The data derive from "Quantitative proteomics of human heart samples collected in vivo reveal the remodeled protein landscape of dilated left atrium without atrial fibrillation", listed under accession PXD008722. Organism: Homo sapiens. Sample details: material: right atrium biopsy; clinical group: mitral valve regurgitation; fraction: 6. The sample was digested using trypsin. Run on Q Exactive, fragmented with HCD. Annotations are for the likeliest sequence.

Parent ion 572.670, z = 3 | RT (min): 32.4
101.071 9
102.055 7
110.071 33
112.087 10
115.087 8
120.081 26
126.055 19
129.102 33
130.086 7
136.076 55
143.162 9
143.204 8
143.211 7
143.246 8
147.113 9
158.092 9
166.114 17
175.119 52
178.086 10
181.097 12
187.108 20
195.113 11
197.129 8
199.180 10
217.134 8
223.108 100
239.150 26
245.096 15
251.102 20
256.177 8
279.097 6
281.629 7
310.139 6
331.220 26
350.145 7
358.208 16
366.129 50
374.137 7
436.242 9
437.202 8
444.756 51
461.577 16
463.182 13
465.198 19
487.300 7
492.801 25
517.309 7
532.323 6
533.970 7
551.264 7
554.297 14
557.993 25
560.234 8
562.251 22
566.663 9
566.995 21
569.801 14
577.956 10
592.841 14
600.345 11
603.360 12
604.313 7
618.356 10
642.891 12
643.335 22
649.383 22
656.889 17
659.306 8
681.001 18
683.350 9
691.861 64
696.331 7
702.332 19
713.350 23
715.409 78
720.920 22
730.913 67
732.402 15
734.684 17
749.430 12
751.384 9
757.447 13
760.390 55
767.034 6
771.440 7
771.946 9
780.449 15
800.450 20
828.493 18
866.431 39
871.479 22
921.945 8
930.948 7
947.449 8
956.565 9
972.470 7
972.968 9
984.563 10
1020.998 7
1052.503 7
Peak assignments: 101.071 = Q immonium, 102.055 = E immonium, 112.087 = R-NH3 immonium, 120.081 = b2-NH3++, 136.076 = Y immonium, 158.092 = y1-NH3, 175.119 = y1, 239.150 = b2-NH3, 256.177 = b2, 358.208 = y6++, 436.242 = b7-NH3++, 444.756 = b7++, 492.801 = y8++, 517.309 = y4, 532.323 = b4, 566.663 = prec-H2O+++, 566.995 = prec-NH3+++, 592.841 = y10++, 600.345 = b10++, 603.360 = b5, 618.356 = y5, 649.383 = y11++, 656.889 = b11++, 715.409 = y6, 720.920 = b12++, 730.913 = y12++, 732.402 = b6, 771.440 = b13++, 771.946 = b13++ M+1, 800.450 = y13-NH3++, 828.493 = y7, 871.479 = b7-NH3, 984.563 = b8-NH3
Call: VRYLAERIPTLQTR
Confidence: 99%
Modifications: none
Molecular formula: C76H130N24O21
Calculated monoisotopic mass: 1714.9842 Da
Matched intensity: 40%
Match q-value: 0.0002
Stretches of unproven order: V1-R2
Likely interfering peptide: SYDVPPPPM[Oxidation]EPDHPFYSNISKDRR, charge 5, m/z 572.87; its peaks: 251.102 = b2, 331.220 = y2, 366.129 = b3, 465.198 = b4, 562.251 = b5, 659.306 = b6